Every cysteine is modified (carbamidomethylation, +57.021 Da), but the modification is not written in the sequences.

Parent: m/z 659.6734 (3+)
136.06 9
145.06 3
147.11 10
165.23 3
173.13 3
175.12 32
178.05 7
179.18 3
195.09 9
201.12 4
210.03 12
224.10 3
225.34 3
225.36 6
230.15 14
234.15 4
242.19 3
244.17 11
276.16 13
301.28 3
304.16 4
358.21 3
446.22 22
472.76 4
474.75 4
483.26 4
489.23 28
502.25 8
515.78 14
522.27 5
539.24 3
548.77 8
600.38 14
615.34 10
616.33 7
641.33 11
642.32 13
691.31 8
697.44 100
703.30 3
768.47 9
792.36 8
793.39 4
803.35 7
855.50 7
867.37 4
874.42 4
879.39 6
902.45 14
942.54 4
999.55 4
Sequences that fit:
  TKQGSASSGSSGSSAPPSIKR - 0.99
Monoisotopic mass: 1975.9923 Da
Precursor neutral mass: 1975.998 Da
Residues whose order the peaks leave open: T1-K2, G4-S5, A6-S11, P17-K20
Labelled peaks: 145.06 internal-GS; 173.13 internal-SI-CO; 175.12 y1+; 201.12 internal-SI; 230.15 b2+; 242.19 internal-IK; 358.21 b3+; 502.25 b5+; 600.38 y5+; 642.32 b7-H2O+; 697.44 y6+; 768.47 y7+; 855.50 y8+; 874.42 y19++; 942.54 y9+; 999.55 y10+

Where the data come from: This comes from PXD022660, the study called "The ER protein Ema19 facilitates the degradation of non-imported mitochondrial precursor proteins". The study's record names Chlamydomonas reinhardtii and Saccharomyces cerevisiae. Yeast grown in full glucose medium, glass-bead lysis, GFP-Trap pull-down, on-bead trypsin digest, C18 stage tips; 30 cm C18 column, 90 min gradient, Q Exactive HF, data-dependent top15 HCD. The sample: material: cell lysate; medium: full medium with 2% glucose; extract: GFP-Trap co-immunoprecipitation, on-bead tryptic digest. Proteins were subjected to digestion with trypsin. Spectra from Q Exactive HF. Fragment peaks have been charge-reduced to 1+ wherever their charge could be determined.